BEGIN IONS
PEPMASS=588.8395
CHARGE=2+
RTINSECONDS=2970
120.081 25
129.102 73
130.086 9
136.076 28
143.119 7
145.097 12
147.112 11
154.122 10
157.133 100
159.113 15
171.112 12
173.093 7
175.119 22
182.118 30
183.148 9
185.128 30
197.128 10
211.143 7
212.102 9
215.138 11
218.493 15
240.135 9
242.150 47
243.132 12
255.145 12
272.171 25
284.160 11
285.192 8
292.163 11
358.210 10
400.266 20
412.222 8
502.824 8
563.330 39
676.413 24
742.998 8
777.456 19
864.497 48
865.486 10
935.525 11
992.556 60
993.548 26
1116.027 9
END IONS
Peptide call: ALGASTLYKPR - secure
Molecular formula: C53H89N15O15; Mass error: -1.5 ppm; Backbone bonds with an ion: 9 of 10; Residues whose order the peaks leave open: A1-L2
Peaks accounted for: 136.076 Imm-Y; 143.119 int(LG-CO); 157.133 a2; 171.112 int(LG); 175.119 y1; 185.128 b2; 197.128 int(TL-H2O); 215.138 int(TL); 242.150 b3; 255.145 y2-NH3; 272.171 y2; 292.163 int(YK); 400.266 y3; 563.330 y4; 676.413 y5; 777.456 y6; 864.497 y7; 935.525 y8; 992.556 y9

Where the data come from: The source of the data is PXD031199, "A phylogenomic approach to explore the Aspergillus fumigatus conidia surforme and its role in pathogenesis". Conditions of this sample: material: conidial surface peptides (trypsin shaving); medium: potato dextrose agar. Digest: trypsin. Mass spectrometer: Q Exactive HF.